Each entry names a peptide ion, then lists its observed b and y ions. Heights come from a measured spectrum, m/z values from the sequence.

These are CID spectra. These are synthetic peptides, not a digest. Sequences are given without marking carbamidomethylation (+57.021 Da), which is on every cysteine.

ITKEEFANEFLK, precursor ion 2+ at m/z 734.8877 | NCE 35
215.139 (20) "b2+"; 260.197 (30) "y2+"; 343.234 (40) "b3+"; 407.265 (80) "y3+"; 472.277 (180) "b4+"; 531.759 (20) "b9++"; 536.308 (40) "y4+"; 601.319 (120) "b5+";
605.293 (30) "b10++"; 627.822 (1000) "y10++"; 650.351 (120) "y5+"; 661.835 (30) "b11++"; 678.346 (480) "y11++"; 721.388 (200) "y6+"; 748.388 (60) "b6+"; 819.425 (70) "b7+";
868.456 (310) "y7+"; 933.468 (30) "b8+"; 997.499 (360) "y8+"; 1062.510 (60) "b9+"; 1126.542 (480) "y9+"; 1209.579 (50) "b10+"; 1254.636 (90) "y10+"; 1322.663 (90) "b11+"

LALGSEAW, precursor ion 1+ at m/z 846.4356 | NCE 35
276.134 (20) "y2+"; 355.234 (30) "b4+"; 405.177 (20) "y3+"; 442.266 (50) "b5+"; 492.209 (40) "y4+"; 549.230 (110) "y5+"; 571.309 (290) "b6+"; 642.346 (1000) "b7+";
662.314 (790) "y6+"; 733.352 (30) "y7+"

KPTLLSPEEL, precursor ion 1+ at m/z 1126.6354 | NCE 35
440.287 (50) "b4+"; 487.240 (240) "y4+"; 553.371 (390) "b5+"; 574.272 (140) "y5+"; 640.403 (1000) "b6+"; 687.356 (30) "y6+"; 737.456 (40) "b7+"; 800.440 (60) "y7+";
866.498 (280) "b8+"; 901.488 (120) "y8+"; 995.541 (860) "b9+"; 998.540 (170) "y9+"

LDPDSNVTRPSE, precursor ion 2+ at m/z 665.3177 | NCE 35
332.145 (140) "y3+"; 488.246 (40) "y4+"; 499.749 (30) "b9++"; 548.275 (10) "b10++"; 551.262 (1000) "y10++"; 589.294 (80) "y5+"; 591.791 (30) "b11++"; 608.776 (20) "y11++";
642.273 (20) "b6+"; 688.362 (20) "y6+"; 741.341 (50) "b7+"; 802.405 (10) "y7+"; 842.389 (30) "b8+"; 889.437 (20) "y8+"; 998.490 (260) "b9+"; 1101.517 (40) "y10+"

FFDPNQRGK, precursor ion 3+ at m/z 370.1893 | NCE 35
295.144 (90) "b2+"; 301.672 (10) "y5++"; 350.198 (1000) "y6++"; 407.712 (650) "y7++"; 410.171 (160) "b3+"; 481.246 (270) "y8++"; 481.728 (230) "b8++"

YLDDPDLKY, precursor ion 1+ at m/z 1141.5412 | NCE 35
392.182 (20) "b3+"; 423.260 (160) "y3+"; 507.209 (110) "b4+"; 538.287 (50) "y4+"; 604.261 (70) "b5+"; 635.340 (1000) "y5+"; 719.288 (300) "b6+"; 750.367 (190) "y6+";
832.372 (990) "b7+"; 865.394 (80) "y7+"; 960.467 (360) "b8+"; 978.478 (70) "y8+"